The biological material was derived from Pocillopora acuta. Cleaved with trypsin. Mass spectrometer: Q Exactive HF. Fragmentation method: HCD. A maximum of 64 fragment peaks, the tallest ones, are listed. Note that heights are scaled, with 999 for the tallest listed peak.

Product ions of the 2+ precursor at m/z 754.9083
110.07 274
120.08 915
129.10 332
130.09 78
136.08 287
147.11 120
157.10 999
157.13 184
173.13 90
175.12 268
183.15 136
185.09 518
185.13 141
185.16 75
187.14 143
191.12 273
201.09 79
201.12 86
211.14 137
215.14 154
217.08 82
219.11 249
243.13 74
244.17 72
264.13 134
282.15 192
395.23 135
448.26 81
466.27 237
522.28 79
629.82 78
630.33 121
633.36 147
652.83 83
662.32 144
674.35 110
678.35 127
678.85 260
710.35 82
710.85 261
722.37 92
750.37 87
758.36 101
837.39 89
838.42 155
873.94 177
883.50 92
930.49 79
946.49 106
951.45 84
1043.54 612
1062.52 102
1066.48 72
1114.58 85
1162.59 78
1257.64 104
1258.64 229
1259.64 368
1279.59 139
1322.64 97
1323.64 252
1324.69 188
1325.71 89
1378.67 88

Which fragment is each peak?
y1 147.11 | y5 633.36 | y8 946.49 | y9 1043.54 | y9++ 522.28 | y10 1114.58 | b2 185.09 | b3 282.15 | b4 395.23 | b5 466.27 | y1-H2O 129.10 | y1-NH3 130.09 | b3-H2O 264.13 | b5-H2O 448.26 | a2 157.10 | Imm-F 120.08

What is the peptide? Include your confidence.
SPPLAPPSEPLEFK
ID confidence: 90%

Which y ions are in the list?
y1, y5, y8, y9 and y10.

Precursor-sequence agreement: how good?
With a calculated m/z of 754.9034, the error comes to +6.5 ppm.